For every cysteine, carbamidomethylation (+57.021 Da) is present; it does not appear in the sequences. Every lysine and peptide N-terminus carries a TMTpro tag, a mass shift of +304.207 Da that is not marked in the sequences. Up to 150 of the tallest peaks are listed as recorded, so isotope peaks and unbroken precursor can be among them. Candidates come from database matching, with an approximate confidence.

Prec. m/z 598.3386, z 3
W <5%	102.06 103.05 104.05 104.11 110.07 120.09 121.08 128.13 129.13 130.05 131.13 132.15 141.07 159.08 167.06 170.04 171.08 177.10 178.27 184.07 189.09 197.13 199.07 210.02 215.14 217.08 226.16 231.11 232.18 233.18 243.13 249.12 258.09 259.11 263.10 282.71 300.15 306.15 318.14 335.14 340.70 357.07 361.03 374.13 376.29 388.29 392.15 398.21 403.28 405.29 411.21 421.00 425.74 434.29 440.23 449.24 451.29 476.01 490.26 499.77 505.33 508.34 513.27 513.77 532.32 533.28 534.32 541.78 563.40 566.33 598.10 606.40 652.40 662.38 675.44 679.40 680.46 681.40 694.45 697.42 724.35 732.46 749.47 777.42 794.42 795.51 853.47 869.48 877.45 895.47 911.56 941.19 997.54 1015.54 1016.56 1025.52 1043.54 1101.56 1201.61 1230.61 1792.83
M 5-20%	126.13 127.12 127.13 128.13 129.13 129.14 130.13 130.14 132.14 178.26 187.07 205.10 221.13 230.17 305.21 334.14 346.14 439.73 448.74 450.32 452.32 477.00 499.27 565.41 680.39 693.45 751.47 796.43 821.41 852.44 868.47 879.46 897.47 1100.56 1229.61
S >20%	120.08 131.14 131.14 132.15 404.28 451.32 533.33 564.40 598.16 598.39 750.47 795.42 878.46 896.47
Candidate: VEFDTFGELK (0.99)
Modified residues: only the fixed ones
Calculated mass: 1791.9904 Da
Mass error: +2.0 ppm
Share of listed intensity explained: 76%
Protein match: Fumarate hydratase, mitochondrial (Fh, P97807)
Location: 49-58
Protein's organism: Mus musculus
Observed mass: 1791.994 Da
Order taken from the database: none
Labelled peaks: Imm-E = 102.06; Imm-F = 120.08; Imm-F iso1 = 121.08; reporter ion = 126.13; reporter ion = 127.12; reporter ion = 127.13; reporter ion = 128.13; reporter ion = 128.13; reporter ion = 129.13; reporter ion = 129.13; reporter ion = 129.14; reporter ion = 130.13; reporter ion = 130.14; reporter ion = 131.13; reporter ion = 131.14; reporter ion = 131.14; reporter ion = 132.14; reporter ion = 132.15; reporter ion = 132.15; GE-CO internal = 159.08; FG-CO internal = 177.10; GE internal = 187.07; DT-CO internal = 189.09; DT-H2O internal = 199.07; FG internal = 205.10; EL-CO internal = 215.14; DT internal = 217.08; TF-CO internal = 221.13; y1²⁺ = 226.16; TF-H2O internal = 231.11; EL internal = 243.13; TF internal = 249.12; FD internal = 263.10; y2²⁺ = 282.71; GEL internal = 300.15; cleaved tag = 305.21; TFG internal = 306.15; FGE internal = 334.14; FGE internal iso1 = 335.14; EFD-H2O internal = 374.13; a1 = 376.29; EFD internal = 392.15; b1 = 404.28; b1 iso1 = 405.29; y1-NH3 = 434.29; y1 = 451.32; y1 iso1 = 452.32; a2 = 505.33; b2 = 533.33; y2 = 564.40; y2 iso1 = 565.41; a3 = 652.40; b3-H2O = 662.38; y3-H2O = 675.44; b3 = 680.39; b3 iso1 = 681.40; y3 = 693.45; y3 iso1 = 694.45; y4-H2O = 732.46; y4 = 750.47; y4 iso1 = 751.47; b4-H2O = 777.42; b4 = 795.42; b4 iso1 = 796.43; a5 = 868.47; a5 iso1 = 869.48; b5-H2O = 878.46; b5-H2O iso1 = 879.46; b5 = 896.47; b5 iso1 = 897.47; a6 = 1015.54; b6-H2O = 1025.52; b6 = 1043.54; b7 = 1100.56; b7 iso1 = 1101.56; a8 = 1201.61; b8 = 1229.61; b8 iso1 = 1230.61

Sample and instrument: The sample was prepared from Mus musculus. Experimental condition: material: heart. Proteins were digested with trypsin. Acquisition: HCD on Orbitrap Fusion Lumos.